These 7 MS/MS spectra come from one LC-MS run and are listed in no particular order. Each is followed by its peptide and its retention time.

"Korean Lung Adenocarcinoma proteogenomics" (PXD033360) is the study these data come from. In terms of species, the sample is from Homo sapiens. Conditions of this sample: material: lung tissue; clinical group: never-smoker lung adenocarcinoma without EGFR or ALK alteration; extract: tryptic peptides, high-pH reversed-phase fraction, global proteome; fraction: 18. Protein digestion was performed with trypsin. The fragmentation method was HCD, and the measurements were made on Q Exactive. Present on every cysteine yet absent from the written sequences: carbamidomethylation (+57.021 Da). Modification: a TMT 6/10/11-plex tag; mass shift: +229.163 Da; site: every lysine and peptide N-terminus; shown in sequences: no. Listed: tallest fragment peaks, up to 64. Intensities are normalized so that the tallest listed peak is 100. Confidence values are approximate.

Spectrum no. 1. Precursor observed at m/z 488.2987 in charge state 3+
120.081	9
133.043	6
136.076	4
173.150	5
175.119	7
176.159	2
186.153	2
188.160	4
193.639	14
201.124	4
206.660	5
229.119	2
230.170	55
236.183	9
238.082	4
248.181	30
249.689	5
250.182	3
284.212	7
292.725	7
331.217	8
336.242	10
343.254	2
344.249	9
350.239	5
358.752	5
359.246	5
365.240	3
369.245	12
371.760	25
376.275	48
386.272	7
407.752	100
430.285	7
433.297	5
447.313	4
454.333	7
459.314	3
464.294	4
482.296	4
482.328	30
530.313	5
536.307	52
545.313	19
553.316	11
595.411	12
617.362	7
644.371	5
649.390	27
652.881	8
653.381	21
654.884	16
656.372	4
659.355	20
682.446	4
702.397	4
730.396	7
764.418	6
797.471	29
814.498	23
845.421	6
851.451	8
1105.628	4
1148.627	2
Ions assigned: 133.043: immonium C(cam); 193.639: b1++; 201.124: internal IS; 229.119: internal DL; 230.170: tag ion; 250.182: b2++; 350.239: b4++; 359.246: y1-NH3; 376.275: y1; 386.272: b1; 407.752: b5++; 464.294: b6++; 482.296: prec-H2O+++; 482.328: b2-NH3; 536.307: y2; 595.411: b3-NH3; 649.390: y3; 682.446: b4-NH3; 764.418: y4; 797.471: b5-NH3; 814.498: b5; 851.451: y5
Hits: {"RIISDLCK": "99%"}
Eluted at 118.5 min

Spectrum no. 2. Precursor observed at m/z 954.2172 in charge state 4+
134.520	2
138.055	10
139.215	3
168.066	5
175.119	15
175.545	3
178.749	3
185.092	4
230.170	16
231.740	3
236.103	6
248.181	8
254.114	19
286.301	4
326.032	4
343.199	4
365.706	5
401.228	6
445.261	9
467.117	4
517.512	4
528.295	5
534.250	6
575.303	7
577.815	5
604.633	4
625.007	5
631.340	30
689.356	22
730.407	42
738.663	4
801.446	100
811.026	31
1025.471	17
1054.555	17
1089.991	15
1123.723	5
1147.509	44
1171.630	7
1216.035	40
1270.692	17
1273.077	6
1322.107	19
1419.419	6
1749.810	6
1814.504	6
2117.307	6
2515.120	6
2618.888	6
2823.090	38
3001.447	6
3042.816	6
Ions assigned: 175.119: y1; 185.092: internal PS; 230.170: tag ion; 445.261: b2; 534.250: y4; 575.303: y7++; 631.340: b3; 689.356: y9++; 730.407: b4; 801.446: b5; 811.026: y18+++; 1025.471: y15++; 1054.555: b8-H2O; 1089.991: y16++; 1147.509: y17++; 1171.630: b9; 1216.035: y18++; 1270.692: b10; 1322.107: y20++
Hits: {"SQWVAPSSVVLHDEGQNEEDVEKEEETER": "99%"}
Eluted at 139.7 min

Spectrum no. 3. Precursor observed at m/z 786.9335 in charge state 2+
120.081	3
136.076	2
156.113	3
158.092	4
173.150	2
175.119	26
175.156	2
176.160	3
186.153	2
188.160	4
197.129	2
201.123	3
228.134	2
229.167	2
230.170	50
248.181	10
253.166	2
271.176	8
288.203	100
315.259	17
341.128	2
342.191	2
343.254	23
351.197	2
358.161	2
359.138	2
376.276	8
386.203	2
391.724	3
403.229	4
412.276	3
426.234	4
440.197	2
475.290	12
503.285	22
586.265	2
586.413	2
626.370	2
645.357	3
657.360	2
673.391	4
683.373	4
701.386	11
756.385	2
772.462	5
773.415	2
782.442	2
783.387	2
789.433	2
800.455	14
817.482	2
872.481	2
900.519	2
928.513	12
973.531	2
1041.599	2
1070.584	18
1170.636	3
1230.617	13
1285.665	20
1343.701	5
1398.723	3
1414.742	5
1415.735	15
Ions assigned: 158.092: y1-NH3; 175.119: y1; 201.123: internal TV; 228.134: internal VQ; 230.170: tag ion; 271.176: y2-NH3; 288.203: y2; 315.259: a1; 341.128: internal CPT-H2O; 343.254: b1; 358.161: internal LED; 359.138: internal CPT; 386.203: y3-NH3; 403.229: y3; 426.234: internal PTVQ; 475.290: a2; 503.285: b2; 645.357: y5; 673.391: a4; 683.373: b4-H2O; 701.386: b4; 756.385: y6-NH3; 772.462: a5; 773.415: y6; 782.442: b5-H2O; 800.455: b5; 872.481: y7; 900.519: a6; 928.513: b6; 973.531: y8; 1041.599: b7; 1070.584: y9; 1170.636: b8; 1230.617: y10; 1285.665: b9
Hits: {"LCPTVQLEDIR": "99%"}
Eluted at 151.0 min

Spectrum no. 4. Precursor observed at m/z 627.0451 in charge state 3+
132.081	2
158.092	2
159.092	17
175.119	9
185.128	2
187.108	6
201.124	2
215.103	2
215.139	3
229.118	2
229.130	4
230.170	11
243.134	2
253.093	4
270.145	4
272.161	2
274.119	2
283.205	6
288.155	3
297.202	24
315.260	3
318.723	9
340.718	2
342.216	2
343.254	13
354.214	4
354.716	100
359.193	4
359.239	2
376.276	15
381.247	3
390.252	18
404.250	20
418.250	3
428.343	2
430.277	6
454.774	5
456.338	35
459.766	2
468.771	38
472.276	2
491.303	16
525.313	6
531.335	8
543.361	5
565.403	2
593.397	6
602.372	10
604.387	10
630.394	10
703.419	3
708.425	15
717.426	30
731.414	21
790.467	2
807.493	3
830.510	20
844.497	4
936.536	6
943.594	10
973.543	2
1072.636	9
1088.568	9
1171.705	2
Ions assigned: 158.092: y1-NH3; 175.119: y1; 185.128: internal LA; 187.108: internal DV-CO; 201.124: internal LS; 215.103: internal DV; 215.139: internal EL-CO; 229.118: internal VE; 229.130: y2-NH3; 230.170: tag ion; 243.134: internal EL; 253.093: internal HD; 270.145: internal LSS-H2O; 272.161: internal SLA; 288.155: internal LSS; 297.202: b3++; 315.260: a1; 342.216: y3-NH3; 343.254: b1; 354.716: b4++; 359.193: internal SSLA; 359.239: y3; 404.250: b5++; 428.343: a2; 430.277: y4; 456.338: b2; 459.766: b6-H2O++; 468.771: b6++; 525.313: b7++; 543.361: y5; 565.403: a3; 593.397: b3; 630.394: y6; 708.425: b4; 717.426: y7; 807.493: b5; 830.510: y8; 936.536: b6; 943.594: y9; 1072.636: y10; 1171.705: y11
Hits: {"ILHDVELLSSLALAR": "99%"}
Probably mixed in: STLAEIEDWLDK/3 at m/z 626.68, with 376.276: y1; 418.250: b2; 491.303: y2; 531.335: b3; 602.372: b4; 604.387: y3; 731.414: b5; 790.467: y4; 844.497: b6; 973.543: b7; 1088.568: b8
Eluted at 177.4 min

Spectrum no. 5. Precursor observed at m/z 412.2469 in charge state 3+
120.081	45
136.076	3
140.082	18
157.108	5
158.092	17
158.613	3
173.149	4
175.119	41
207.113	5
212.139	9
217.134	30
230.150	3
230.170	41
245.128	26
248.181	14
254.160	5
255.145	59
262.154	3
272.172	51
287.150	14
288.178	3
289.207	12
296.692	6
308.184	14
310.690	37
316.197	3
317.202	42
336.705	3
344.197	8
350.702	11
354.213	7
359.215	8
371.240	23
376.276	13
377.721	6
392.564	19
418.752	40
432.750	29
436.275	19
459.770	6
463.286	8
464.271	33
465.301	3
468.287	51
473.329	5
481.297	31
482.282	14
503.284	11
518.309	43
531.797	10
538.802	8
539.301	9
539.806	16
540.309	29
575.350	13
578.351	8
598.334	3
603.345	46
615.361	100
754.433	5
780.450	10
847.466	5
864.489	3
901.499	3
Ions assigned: 120.081: immonium F; 157.108: y1-H2O; 158.092: y1-NH3; 175.119: y1; 217.134: internal PF-CO; 230.170: tag ion; 245.128: internal PF; 254.160: y2-H2O; 255.145: y2-NH3; 272.172: y2; 289.207: a1; 308.184: y5++; 310.690: b3++; 317.202: b1; 344.197: internal PFV; 350.702: b4-NH3++; 354.213: y3-NH3; 359.215: b4++; 371.240: y3; 377.721: y6-NH3++; 432.750: b5++; 436.275: a2; 459.770: y7++; 464.271: b2; 482.282: b6++; 518.309: y4; 598.334: y5-NH3; 603.345: b3-NH3; 615.361: y5; 754.433: y6-NH3; 847.466: b5-NH3; 864.489: b5; 901.499: y7-NH3
Hits: {"SFRPFVPR": "99%"}
Eluted at 119.7 min

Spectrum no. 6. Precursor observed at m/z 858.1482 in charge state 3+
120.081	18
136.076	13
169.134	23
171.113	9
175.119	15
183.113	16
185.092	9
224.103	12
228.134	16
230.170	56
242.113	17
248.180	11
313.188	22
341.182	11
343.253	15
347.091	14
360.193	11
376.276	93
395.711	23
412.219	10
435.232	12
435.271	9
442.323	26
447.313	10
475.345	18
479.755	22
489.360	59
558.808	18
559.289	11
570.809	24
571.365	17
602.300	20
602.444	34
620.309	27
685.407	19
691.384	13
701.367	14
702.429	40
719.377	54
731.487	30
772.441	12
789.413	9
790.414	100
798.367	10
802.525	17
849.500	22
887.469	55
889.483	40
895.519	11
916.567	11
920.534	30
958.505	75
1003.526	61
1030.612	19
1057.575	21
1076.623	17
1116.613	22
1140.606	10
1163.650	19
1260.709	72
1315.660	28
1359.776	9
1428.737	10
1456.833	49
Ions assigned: 120.081: immonium F; 171.113: internal VA; 175.119: y1; 185.092: internal PS; 224.103: internal PSG-H2O; 228.134: internal NL; 230.170: tag ion; 242.113: internal PSG; 341.182: internal VPSG; 412.219: internal PSGVA; 435.271: y3; 559.289: internal PSGVAF; 602.300: b4-H2O; 620.309: b4; 685.407: y6-NH3; 691.384: a5; 701.367: b5-H2O; 702.429: y6; 719.377: b5; 790.414: b6; 849.500: y7; 889.483: b7; 920.534: y8; 1003.526: b8; 1076.623: y10; 1116.613: b9; 1163.650: y11; 1260.709: y12; 1359.776: y13; 1456.833: y14
Hits: {"DTSSVAVNLPVPSGVAFPAVFLR": "99%"}
Eluted at 179.6 min

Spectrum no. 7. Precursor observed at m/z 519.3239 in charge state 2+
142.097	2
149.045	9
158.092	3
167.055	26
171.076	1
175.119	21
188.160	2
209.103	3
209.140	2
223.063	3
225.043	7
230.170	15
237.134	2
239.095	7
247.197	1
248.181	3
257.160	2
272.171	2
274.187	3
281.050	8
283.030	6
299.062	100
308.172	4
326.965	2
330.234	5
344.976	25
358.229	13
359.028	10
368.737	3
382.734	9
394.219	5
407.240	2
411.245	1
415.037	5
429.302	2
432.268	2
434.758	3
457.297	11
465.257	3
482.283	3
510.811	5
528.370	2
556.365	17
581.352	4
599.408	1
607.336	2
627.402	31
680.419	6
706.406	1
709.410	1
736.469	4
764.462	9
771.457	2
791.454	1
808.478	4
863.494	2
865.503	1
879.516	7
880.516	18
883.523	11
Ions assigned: 158.092: y1-NH3; 175.119: y1; 230.170: tag ion; 257.160: y2-NH3; 274.187: y2; 308.172: internal VAH; 330.234: a1; 358.229: b1; 382.734: b5++; 394.219: y3-NH3; 407.240: internal VVAH; 411.245: y3; 429.302: a2; 432.268: b6++; 457.297: b2; 465.257: y4-NH3; 482.283: y4; 510.811: prec-NH3++; 528.370: a3; 556.365: b3; 581.352: y5; 599.408: a4; 627.402: b4; 680.419: y6; 736.469: a5; 764.462: b5
Hits: {"QVVAHVR": "99%"}
Eluted at 75.1 min